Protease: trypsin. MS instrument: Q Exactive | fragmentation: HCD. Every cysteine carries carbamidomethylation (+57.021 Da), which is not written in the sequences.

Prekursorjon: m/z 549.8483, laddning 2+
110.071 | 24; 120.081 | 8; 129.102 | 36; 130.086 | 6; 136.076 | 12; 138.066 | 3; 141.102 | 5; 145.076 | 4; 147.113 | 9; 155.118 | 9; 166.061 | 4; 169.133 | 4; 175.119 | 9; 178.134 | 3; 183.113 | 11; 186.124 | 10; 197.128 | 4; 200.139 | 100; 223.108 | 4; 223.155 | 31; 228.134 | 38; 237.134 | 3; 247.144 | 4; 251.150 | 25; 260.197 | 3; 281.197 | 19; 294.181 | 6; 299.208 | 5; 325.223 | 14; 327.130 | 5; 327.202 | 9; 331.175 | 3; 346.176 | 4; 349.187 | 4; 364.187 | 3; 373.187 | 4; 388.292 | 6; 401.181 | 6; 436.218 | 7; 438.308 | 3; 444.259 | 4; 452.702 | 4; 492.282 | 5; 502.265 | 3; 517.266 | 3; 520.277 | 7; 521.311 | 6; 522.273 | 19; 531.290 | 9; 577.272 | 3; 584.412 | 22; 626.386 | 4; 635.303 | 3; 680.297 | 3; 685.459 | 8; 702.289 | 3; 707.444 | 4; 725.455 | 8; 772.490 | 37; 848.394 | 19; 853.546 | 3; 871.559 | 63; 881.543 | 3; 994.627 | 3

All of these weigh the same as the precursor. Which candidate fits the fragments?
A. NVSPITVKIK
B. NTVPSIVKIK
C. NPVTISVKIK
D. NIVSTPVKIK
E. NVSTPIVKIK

Option D.

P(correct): 0.99
Assignments:
* 147.113 = y1
* 260.197 = y2
* 388.292 = y3
* 584.412 = y5
* 685.459 = y6
* 772.490 = y7
* 871.559 = y8
* 228.134 = b2
* 327.202 = b3
* 129.102 = y1-H2O
* 130.086 = y1-NH3
* 853.546 = y8-H2O
* 200.139 = a2
* 299.208 = a3
* 169.133 = internal-PV-CO
* 197.128 = internal-PV
* 325.223 = internal-PVK
* 438.308 = internal-PVKI